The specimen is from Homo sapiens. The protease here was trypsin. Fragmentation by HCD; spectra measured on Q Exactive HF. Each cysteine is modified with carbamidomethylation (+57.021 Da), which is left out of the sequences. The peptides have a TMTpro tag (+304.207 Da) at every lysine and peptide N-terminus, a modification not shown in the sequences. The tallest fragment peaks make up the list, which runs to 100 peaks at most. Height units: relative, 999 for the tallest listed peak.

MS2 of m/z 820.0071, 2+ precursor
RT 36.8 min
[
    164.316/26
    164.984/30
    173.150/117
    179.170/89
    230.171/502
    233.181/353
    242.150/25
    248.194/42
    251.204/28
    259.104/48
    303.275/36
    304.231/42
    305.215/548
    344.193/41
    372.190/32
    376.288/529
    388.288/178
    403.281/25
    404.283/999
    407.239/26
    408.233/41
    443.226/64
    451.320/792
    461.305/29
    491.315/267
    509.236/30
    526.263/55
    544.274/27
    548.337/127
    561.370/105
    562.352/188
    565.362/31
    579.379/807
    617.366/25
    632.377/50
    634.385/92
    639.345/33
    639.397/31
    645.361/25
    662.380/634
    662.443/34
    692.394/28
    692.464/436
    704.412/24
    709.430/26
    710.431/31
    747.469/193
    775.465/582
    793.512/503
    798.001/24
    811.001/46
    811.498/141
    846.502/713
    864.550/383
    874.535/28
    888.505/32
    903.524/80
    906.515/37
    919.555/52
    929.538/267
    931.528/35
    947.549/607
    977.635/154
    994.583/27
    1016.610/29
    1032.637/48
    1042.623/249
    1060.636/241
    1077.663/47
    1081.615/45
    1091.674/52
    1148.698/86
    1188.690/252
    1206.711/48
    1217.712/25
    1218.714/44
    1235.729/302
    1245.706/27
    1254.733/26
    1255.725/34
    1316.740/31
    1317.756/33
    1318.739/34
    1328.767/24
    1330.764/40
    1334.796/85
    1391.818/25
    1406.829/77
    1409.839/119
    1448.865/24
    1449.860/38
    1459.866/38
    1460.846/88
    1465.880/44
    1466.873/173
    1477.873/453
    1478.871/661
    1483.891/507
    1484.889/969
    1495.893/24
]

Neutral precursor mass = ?
Neutral mass: 1638.000 Da; formula: (m/z − 1.00728) × 2.

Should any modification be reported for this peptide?
None.

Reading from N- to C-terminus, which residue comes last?
It is lysine (K).

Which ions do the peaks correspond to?
242.150 = int IQ | 259.104 = int SGN | 305.215 = tag ion | 372.190 = int SGNL | 376.288 = a_1 | 404.283 = b_1 | 451.320 = y_1 | 491.315 = b_2 | 548.337 = b_3 | 561.370 = y_2-H2O | 562.352 = y_2-NH3 | 579.379 = y_2 | 634.385 = a_4 | 662.380 = b_4 | 692.464 = y_3 | 747.469 = a_5 | 775.465 = b_5 | 793.512 = y_4 | 811.001 = precursor-H2O²⁺ | 811.498 = precursor-NH3²⁺ | 846.502 = b_6 | 864.550 = y_5 | 919.555 = a_7 | 929.538 = b_7-H2O | 947.549 = b_7 | 977.635 = y_6 | 1032.637 = a_8 | 1042.623 = b_8-H2O | 1060.636 = b_8 | 1091.674 = y_7 | 1148.698 = y_8 | 1188.690 = b_9 | 1217.712 = y_9-H2O | 1218.714 = y_9-NH3 | 1235.729 = y_9

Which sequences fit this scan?
VSGNLATIQK (prob. 99%)

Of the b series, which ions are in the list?
b1, b2, b3, b4, b5, b6, b7, b8 and b9.

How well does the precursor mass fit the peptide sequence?
The computed m/z is 820.0054; the error is therefore +2.1 ppm.